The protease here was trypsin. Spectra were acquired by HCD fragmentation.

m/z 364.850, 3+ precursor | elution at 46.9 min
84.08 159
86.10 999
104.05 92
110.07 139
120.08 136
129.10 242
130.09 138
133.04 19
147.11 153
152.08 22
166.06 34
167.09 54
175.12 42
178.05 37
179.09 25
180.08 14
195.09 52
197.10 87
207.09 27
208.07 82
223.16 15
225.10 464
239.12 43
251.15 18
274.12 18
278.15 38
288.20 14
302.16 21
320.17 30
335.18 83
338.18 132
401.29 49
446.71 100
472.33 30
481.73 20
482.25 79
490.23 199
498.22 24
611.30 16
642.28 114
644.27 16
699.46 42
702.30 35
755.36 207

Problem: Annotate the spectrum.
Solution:
y_1 +K	147.11
y_2 +M	278.15
y_3 +G	335.18
y_4 +F	482.25
y_5 +C(cam)	642.28
y_6 +I	755.36
y_7++ +H	446.71
y_8++ +S	490.23
b_3 +ISH	338.18
b_5 +IC(cam)	611.30
y_1-H2O	129.10
y_1-NH3	130.09
b_3-H2O	320.17
int. SH-CO	197.10
int. SH-H2O	207.09
int. HI-CO	223.16
int. SH	225.10
int. HI	251.15
int. IC(cam)	274.12
int. SHIC(cam)	498.22
imm K-NH3	84.08
imm L/I	86.10
imm M	104.05
imm H	110.07
imm F	120.08
imm C(cam)	133.04

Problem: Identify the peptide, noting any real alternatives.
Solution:
#1 ISHIC(cam)FGMK, 0.99

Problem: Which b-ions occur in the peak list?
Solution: b3 and b5.